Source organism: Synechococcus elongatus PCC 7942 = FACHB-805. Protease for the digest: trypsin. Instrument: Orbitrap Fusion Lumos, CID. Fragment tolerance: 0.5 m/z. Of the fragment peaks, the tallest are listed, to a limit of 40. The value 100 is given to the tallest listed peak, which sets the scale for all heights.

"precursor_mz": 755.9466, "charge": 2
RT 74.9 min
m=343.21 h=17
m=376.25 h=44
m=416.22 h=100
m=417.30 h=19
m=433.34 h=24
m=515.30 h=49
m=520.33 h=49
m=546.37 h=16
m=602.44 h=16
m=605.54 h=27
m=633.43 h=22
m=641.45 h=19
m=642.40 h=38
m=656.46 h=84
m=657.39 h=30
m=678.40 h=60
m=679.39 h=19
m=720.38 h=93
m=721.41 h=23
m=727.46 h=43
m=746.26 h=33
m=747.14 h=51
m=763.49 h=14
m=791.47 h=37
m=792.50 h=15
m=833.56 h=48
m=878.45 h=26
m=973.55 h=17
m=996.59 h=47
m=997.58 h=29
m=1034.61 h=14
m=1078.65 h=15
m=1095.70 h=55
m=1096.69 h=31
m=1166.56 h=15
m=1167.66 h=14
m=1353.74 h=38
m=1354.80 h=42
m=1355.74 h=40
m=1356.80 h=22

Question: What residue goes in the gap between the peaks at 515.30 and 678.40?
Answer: The peaks are 163.10 apart, matching tyrosine (Y) with residue mass 163.06.

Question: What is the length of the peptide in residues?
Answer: Length: 10 residues.

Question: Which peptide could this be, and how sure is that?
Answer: [TMT6plex]-ADVYLSLSGK[TMT6plex]
Estimated probability: 99%

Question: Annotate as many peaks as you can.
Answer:
  416.22 b2+
  720.38 y5+
  678.40 b4+
  1095.70 y8+
  747.14 p-H2O++
  515.30 b3+
  520.33 y3+
  833.56 y6+
  996.59 y7+
  376.25 y1+
  791.47 b5+
  1096.69 y8+ 13C
  997.58 y7+ 13C
  878.45 b6+
  433.34 y2+
  721.41 y5+ 13C
  633.43 y4+
  679.39 b4+ 13C
  973.55 b7-H2O+
  792.50 b5+ 13C
  1078.65 b8+
  763.49 a5+